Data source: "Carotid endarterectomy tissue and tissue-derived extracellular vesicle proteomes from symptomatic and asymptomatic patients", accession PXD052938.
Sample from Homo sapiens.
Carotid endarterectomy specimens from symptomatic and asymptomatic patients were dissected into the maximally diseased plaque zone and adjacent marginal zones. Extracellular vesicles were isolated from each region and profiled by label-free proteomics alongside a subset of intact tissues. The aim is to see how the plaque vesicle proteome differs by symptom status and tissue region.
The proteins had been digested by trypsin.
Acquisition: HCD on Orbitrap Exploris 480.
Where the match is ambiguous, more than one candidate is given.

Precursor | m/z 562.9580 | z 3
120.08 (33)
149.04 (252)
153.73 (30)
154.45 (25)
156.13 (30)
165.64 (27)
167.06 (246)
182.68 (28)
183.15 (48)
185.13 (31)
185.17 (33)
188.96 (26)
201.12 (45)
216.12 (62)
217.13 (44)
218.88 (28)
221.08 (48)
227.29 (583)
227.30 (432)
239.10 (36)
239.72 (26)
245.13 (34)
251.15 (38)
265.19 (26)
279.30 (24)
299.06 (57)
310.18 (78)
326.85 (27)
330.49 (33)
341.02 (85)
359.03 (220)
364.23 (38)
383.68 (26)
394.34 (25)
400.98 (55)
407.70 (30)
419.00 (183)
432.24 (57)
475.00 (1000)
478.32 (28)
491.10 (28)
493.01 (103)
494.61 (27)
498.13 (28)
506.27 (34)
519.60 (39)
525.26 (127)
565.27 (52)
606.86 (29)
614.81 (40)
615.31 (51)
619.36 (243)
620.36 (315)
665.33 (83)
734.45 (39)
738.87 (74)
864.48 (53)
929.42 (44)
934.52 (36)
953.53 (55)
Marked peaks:
- y4, 506.27
- y7 2+, 407.70
- y8, 929.42
- y10 2+, 565.27
- y11 2+, 614.81
- y12 2+, 665.33
- y13 2+, 738.87
- y14 3+, 525.26
- y4-NH3 2+, 245.13
- a2, 183.15
- imm. F, 120.08
- y11 2+ M+1, 615.31
Candidates:
1. IPFTVSLDNGHSFPR [good]
Modifications: none
Molecular formula: C77H115N21O22
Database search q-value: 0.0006
Species: Homo sapiens
Observed mass: 1685.852 Da
Stretches of unproven order: S6-L7, N9-H11, S12-R15